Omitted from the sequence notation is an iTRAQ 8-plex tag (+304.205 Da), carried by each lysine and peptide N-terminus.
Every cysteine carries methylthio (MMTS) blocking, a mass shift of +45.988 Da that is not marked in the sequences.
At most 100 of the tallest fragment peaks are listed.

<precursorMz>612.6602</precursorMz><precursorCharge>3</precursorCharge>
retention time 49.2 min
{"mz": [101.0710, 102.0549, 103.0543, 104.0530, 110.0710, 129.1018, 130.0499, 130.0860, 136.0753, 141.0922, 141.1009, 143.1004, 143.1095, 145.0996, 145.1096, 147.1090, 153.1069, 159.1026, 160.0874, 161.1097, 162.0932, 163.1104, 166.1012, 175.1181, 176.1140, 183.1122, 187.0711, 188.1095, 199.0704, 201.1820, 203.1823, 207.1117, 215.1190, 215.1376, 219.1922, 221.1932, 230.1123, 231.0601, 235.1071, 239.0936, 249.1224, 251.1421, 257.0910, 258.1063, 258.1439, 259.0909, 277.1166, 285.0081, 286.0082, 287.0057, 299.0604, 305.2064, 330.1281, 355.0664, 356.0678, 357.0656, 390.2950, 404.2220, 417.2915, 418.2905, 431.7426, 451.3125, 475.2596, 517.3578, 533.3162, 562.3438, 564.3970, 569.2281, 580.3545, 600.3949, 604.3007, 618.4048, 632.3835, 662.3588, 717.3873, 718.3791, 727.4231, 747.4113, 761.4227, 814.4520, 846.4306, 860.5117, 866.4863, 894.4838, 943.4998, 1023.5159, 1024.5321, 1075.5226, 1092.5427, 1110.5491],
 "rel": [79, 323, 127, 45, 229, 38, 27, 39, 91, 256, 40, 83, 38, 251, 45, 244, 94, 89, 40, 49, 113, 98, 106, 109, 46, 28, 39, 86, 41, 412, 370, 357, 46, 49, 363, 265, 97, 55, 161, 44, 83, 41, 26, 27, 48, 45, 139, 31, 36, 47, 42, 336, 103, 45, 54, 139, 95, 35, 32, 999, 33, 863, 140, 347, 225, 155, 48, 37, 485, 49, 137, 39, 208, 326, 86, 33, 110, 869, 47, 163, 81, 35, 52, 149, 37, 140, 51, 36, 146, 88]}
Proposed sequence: LDEVTQELEATQR
Chance of being right: 99%
Mods: only the fixed ones; Elemental formula: C70[13C]7H130N21[15N]O29; Theoretical neutral mass: 1834.9579 Da; Mass error: +0.5 ppm; Bond coverage: 10 of 12; Protein's organism: Trichinella pseudospiralis
Explained peaks: b1 (418.29), b3 (662.36), immonium E (102.05), b2 (533.32), y4 (475.26), y5 (604.30), y1 (175.12), a1 (390.30), y6 (717.39), y7 (846.43), immonium Q (101.07), b4 (761.42), y9 (1075.52), y3 (404.22)

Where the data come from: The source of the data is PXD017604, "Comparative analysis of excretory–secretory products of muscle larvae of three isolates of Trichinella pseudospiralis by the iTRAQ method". The sample was sourced from Trichinella pseudospiralis. Excretory-secretory products of muscle larvae from three geographic isolates of Trichinella pseudospiralis (Russia, USA, Australia) were compared by iTRAQ-based quantitative proteomics. Each isolate was labelled with two iTRAQ channels, and all six were pooled, so every run holds all isolates. Sample details: material: excretory-secretory products of muscle larvae; time: muscle larva stage; isolates mixed: USA, Australia, Russia (2 channels each). The proteins were cleaved with trypsin. MS used: Q Exactive.